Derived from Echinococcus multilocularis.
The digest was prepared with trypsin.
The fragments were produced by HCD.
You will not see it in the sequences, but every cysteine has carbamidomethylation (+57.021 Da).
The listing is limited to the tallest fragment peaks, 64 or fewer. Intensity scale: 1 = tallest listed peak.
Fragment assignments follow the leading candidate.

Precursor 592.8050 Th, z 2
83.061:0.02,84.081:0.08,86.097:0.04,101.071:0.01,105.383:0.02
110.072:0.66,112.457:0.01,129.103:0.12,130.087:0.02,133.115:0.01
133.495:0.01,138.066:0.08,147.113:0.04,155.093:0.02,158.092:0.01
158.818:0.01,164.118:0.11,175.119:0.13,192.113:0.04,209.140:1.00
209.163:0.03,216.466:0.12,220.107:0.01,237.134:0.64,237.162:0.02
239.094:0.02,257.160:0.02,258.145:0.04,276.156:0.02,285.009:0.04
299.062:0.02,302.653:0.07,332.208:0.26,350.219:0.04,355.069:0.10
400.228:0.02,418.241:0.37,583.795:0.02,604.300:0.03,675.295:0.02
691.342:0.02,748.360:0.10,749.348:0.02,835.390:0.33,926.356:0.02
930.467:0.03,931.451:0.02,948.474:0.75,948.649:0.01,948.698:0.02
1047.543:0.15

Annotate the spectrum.
175.119 → y(1) +R
418.241 → y(4) +GSV
604.300 → y(6) +AD
302.653 → y(6)²⁺
691.342 → y(7) +S
748.360 → y(8) +G
835.390 → y(9) +S
948.474 → y(10) +L
1047.543 → y(11) +V
237.134 → b(2) +HV
350.219 → b(3) +L
158.092 → y(1)-NH3
257.160 → y(2)-NH3
400.228 → y(4)-H2O
930.467 → y(10)-H2O
931.451 → y(10)-NH3
332.208 → b(3)-H2O
209.140 → a(2)
583.795 → prec-H2O²⁺
258.145 → int. LSG
86.097 → immonium L/I
110.072 → immonium H

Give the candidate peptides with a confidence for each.
1) HVLSGSADGSVR, high, 99%

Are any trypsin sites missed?
None were missed.

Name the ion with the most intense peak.
The peak at m/z 209.140 is a(2): the first 2 residues (HV), charge 1+, minus CO.

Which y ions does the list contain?
y1, y4, y6, y7, y8, y9, y10 and y11.

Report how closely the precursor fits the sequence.
We calculate m/z 592.8046, so the error is +0.8 ppm.